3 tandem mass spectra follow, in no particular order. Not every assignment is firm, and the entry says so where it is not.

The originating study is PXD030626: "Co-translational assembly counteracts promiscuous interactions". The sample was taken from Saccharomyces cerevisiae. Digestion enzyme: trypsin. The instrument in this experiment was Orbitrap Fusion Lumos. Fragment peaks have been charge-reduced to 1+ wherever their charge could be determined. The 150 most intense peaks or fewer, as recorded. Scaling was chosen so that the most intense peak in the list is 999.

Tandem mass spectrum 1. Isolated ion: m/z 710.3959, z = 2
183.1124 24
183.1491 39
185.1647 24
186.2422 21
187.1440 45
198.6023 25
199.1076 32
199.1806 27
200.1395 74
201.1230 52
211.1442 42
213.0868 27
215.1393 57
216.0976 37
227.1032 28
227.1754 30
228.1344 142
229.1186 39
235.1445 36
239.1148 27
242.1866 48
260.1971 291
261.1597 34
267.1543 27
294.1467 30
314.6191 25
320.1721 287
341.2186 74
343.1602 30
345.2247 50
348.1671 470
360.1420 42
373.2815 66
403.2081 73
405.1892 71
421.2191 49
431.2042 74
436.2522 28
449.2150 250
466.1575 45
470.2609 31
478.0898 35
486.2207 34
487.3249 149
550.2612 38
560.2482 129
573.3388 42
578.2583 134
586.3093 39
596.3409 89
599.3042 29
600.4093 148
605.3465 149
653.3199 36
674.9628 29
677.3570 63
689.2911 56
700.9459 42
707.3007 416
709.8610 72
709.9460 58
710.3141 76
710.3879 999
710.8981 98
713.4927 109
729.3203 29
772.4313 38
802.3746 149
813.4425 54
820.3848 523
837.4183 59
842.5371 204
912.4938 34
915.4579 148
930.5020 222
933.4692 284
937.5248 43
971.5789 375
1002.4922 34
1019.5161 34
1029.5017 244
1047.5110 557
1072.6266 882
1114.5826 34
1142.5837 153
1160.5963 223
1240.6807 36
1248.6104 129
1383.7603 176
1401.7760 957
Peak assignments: 183.1124 = a2 | 199.1806 = LL-CO internal | 200.1395 = LN-CO internal | 227.1754 = LL internal | 228.1344 = LN internal | 239.1148 = HT internal | 242.1866 = y2-H2O | 260.1971 = y2 | 320.1721 = a3 | 341.2186 = LLN internal | 348.1671 = b3 | 360.1420 = TEE internal | 373.2815 = y3 | 421.2191 = a4 | 431.2042 = b4-H2O | 449.2150 = b4 | 470.2609 = ELLN internal | 487.3249 = y4 | 550.2612 = a5 | 560.2482 = b5-H2O | 578.2583 = b5 | 596.3409 = y10-H2O++ | 600.4093 = y5 | 605.3465 = y10++ | 689.2911 = b6-H2O | 707.3007 = b6 | 713.4927 = y6 | 802.3746 = b7-H2O | 820.3848 = b7 | 842.5371 = y7 | 915.4579 = b8-H2O | 933.4692 = b8 | 971.5789 = y8 | 1019.5161 = a9 | 1029.5017 = b9-H2O | 1047.5110 = b9 | 1072.6266 = y9 | 1142.5837 = b10-H2O | 1160.5963 = b10
Suggested sequence: IN(-nh3)HTEELLNILK
Conf.: 0.70

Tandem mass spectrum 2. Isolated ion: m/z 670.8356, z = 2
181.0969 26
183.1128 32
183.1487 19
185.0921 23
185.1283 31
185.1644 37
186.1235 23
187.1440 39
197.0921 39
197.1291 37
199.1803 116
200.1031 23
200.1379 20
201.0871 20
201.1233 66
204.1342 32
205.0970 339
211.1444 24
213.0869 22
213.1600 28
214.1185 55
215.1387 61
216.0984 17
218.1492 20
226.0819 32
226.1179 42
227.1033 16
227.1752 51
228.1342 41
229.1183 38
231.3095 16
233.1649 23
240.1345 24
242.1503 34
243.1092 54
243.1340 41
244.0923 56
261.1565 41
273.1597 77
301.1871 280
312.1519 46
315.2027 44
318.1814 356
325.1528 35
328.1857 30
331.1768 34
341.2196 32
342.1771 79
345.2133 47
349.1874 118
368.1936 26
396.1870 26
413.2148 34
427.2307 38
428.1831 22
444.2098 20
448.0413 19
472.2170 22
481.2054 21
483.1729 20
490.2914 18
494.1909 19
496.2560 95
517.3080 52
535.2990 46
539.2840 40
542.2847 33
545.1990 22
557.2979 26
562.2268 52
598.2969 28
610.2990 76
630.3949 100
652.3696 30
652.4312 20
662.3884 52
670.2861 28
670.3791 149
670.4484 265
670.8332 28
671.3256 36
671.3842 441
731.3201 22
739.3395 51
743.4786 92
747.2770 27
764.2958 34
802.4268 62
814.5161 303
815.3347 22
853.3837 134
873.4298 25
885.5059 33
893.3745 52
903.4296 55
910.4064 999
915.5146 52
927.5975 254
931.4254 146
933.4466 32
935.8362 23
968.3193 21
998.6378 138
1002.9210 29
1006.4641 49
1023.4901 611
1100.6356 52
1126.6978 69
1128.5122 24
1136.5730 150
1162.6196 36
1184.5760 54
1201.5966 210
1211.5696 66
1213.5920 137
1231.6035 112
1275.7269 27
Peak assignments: 205.0970 = b2 | 318.1814 = b3 | 331.1768 = y2-H2O | 349.1874 = y2 | 496.2560 = y3 | 610.2990 = y4 | 670.8332 = precursor++ | 739.3395 = y5 | 853.3837 = y6 | 893.3745 = y7-NH3 | 910.4064 = y7 | 1006.4641 = y8-NH3 | 1023.4901 = y8 | 1136.5730 = y9
Suggested sequence: GFLLGNENFW(ox)K
Conf.: 0.75

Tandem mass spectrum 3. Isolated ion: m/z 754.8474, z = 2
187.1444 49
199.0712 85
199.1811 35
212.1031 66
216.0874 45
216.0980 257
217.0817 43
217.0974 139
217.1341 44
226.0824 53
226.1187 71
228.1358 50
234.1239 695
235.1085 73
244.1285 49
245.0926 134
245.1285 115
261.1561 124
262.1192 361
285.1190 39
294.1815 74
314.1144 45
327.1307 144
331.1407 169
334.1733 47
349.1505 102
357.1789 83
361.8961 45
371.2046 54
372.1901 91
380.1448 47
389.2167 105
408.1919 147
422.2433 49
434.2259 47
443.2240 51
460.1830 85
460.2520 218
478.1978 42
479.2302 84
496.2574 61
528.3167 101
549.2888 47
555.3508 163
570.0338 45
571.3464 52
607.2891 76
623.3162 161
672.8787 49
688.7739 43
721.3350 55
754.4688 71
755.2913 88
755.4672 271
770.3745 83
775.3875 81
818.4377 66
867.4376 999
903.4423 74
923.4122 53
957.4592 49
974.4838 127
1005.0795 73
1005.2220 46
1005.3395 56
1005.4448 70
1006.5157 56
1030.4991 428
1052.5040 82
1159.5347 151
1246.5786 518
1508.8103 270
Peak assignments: 199.0712 = SE-H2O internal | 217.0817 = SE internal | 217.0974 = FS-H2O internal | 217.1341 = PF-CO internal | 234.1239 = a2 | 235.1085 = FS internal | 244.1285 = y2-NH3 | 245.0926 = b2-NH3 | 245.1285 = PF internal | 261.1561 = y2 | 262.1192 = b2 | 331.1407 = b3-H2O | 349.1505 = b3 | 371.2046 = y3-H2O | 372.1901 = y3-NH3 | 380.1448 = SEY internal | 389.2167 = y3 | 408.1919 = YPF internal | 434.2259 = y7++ | 443.2240 = y4-NH3 | 460.1830 = b4-H2O | 460.2520 = y4 | 478.1978 = b4 | 479.2302 = PFYA internal | 607.2891 = PFYAQ internal | 623.3162 = y5 | 721.3350 = PFYAQN internal | 770.3745 = y6 | 867.4376 = y7 | 1030.4991 = y8 | 1159.5347 = y9 | 1246.5786 = y10
Suggested sequence: NFSEYPFYAQNK via the M+1 peak
Conf.: 0.99
Elemental formula: C71H94N16O21
Cleavages seen: 9 of 11